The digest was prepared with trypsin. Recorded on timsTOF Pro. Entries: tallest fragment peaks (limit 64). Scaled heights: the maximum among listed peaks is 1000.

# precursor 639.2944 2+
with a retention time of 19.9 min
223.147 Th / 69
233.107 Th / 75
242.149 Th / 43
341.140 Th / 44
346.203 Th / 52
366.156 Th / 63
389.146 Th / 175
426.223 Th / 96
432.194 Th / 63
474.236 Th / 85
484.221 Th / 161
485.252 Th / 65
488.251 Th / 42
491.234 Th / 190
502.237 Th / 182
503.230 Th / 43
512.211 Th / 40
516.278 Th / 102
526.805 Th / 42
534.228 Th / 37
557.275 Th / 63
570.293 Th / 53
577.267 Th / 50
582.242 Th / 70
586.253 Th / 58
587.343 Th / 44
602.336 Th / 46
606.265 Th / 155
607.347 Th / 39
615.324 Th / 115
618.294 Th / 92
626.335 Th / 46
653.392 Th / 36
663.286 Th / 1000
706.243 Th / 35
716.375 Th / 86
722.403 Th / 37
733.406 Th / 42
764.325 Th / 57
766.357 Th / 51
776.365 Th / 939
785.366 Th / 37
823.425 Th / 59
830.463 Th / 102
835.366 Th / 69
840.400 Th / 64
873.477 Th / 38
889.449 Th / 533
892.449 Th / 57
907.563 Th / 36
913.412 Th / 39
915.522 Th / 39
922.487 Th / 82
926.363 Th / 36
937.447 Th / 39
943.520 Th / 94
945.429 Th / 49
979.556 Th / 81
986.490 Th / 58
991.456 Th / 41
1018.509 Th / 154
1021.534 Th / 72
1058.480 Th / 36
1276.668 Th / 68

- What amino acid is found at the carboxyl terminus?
  R, that is, arginine.

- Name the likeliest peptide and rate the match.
  AGMELLGDMANR
Confidence: secure

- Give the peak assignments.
  y4 at 491.23, y5 at 606.27, y6 at 663.29, y7 at 776.37, y8 at 889.45, y9 at 1018.51, b4 at 389.15, b5 at 502.24, b6 at 615.32, b5-18 at 484.22, a5 at 474.24

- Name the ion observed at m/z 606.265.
  The identity of the m/z 606.265 peak is y5: the last 5 residues (DMANR), charge 1+.